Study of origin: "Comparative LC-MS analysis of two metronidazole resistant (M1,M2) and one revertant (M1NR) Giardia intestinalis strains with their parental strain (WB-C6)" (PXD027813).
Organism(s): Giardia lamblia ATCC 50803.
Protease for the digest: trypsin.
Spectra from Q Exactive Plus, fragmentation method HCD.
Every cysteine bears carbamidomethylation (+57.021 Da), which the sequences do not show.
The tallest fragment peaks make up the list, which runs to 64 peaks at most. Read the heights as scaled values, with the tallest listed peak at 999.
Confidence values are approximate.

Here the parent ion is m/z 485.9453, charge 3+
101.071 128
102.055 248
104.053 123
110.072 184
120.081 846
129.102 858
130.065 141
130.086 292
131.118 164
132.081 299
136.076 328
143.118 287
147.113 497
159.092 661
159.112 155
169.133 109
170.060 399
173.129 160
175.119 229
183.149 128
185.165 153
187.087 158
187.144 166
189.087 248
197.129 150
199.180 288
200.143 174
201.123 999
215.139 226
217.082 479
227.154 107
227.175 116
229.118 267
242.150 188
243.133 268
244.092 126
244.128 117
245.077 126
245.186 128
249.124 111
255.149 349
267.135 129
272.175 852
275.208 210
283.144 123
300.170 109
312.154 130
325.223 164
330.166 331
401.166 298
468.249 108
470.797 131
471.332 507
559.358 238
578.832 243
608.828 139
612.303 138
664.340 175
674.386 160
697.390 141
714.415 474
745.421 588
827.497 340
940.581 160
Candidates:
#1 WISELLNEPVKK, probability 99%
Modified residues: none
Error: +0.5 ppm
Bond coverage: 7 of 11
From protein: End-binding protein 1 (EB1, E2RU10)
Protein positions: 24-35
Neutral mass: 1454.814 Da
Identified fragments: 129.102 = y1-H2O+; 272.175 = a2+; 159.092 = immonium W; 471.332 = y4+; 147.113 = y1+; 714.415 = y6+; 827.497 = y7+; 330.166 = internal-ISE; 130.086 = y1-NH3+; 102.055 = immonium E; 578.832 = y10++; 275.208 = y2+; 325.223 = internal-PVK; 940.581 = y8+; 697.390 = y6-NH3+; 470.797 = y8++; 312.154 = internal-ISE-H2O; 300.170 = b2+